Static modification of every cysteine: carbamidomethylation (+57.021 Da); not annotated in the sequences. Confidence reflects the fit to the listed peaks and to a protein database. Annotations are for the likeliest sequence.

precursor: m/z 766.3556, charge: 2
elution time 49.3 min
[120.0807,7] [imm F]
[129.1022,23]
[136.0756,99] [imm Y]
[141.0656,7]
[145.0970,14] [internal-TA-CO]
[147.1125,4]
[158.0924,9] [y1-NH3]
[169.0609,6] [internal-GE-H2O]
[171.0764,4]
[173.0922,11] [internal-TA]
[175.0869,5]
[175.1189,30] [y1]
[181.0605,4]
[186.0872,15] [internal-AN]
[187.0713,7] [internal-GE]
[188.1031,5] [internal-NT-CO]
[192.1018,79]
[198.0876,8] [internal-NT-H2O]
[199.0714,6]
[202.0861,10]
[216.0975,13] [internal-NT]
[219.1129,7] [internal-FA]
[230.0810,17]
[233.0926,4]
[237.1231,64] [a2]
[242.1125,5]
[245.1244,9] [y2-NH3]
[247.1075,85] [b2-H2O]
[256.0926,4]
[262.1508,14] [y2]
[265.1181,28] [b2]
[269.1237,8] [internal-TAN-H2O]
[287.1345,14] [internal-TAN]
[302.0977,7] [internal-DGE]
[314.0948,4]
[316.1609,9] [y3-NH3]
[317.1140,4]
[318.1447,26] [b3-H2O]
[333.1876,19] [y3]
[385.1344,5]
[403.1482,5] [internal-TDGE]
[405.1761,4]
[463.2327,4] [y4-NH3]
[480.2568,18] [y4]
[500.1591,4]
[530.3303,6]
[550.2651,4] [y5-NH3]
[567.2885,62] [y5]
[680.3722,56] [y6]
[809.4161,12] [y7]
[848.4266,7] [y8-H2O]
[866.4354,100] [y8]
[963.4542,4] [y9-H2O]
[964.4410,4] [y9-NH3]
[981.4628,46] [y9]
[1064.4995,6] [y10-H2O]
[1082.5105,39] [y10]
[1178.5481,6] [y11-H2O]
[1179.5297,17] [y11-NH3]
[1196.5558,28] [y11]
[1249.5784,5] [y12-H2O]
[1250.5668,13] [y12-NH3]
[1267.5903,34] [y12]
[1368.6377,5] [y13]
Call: YTANTDGEISFASR - 99%
Formula: C65H98N18O25
Theoretical neutral mass: 1530.6951 Da
Precursor mass error: +1.0 ppm
Intensity explained: 83%
Bond coverage: 13 of 13
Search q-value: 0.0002
Residues whose order the peaks leave open: none

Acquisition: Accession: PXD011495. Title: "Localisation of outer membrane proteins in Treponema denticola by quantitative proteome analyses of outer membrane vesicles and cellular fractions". The biological material was derived from Treponema denticola ATCC 35405. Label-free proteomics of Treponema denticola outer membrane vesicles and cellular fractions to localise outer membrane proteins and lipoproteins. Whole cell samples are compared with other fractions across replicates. Sample conditions: strain: ATCC 35405. Protease for the digest: trypsin. Which instrument? Q Exactive.